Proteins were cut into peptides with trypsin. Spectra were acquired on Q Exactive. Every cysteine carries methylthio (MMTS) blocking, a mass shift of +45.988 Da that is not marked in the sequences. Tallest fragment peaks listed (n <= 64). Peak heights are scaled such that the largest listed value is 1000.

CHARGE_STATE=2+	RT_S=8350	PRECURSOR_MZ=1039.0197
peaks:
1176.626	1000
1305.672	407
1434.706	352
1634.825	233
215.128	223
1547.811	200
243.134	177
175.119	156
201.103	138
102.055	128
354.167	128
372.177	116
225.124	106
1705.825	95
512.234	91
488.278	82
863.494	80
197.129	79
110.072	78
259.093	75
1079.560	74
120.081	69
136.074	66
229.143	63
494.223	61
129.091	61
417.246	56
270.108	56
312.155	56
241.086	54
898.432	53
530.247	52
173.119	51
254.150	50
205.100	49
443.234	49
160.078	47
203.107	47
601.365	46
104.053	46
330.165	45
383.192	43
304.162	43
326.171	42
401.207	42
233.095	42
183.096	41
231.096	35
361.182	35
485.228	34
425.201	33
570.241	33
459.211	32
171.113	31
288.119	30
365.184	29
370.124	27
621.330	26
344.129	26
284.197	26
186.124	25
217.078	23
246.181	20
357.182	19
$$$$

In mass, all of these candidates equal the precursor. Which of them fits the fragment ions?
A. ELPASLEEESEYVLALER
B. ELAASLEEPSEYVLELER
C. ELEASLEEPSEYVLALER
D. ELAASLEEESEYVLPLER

The answer is C, ELEASLEEPSEYVLALER. Count of matched b and y ions: 8 for A, 4 for B, 15 for C and 4 for D.

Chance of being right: 0.99
Fragment annotation: [(102.06, "a1"), (136.07, "Y immonium"), (175.12, "y1"), (225.12, "b2-H2O"), (231.10, "int. EE-CO"), (243.13, "b2"), (259.09, "int. EE"), (270.11, "int. EAS-H2O"), (284.20, "int. VLA"), (288.12, "int. EAS"), (304.16, "y2"), (312.16, "int. SLE-H2O"), (330.17, "int. SLE"), (354.17, "b3-H2O"), (372.18, "b3"), (417.25, "y3"), (425.20, "b4-H2O"), (459.21, "int. SLEE"), (488.28, "y4"), (512.23, "b5-H2O"), (530.25, "b5"), (601.37, "y5"), (863.49, "y7"), (1079.56, "y9"), (1176.63, "y10"), (1305.67, "y11"), (1434.71, "y12"), (1547.81, "y13"), (1634.83, "y14")]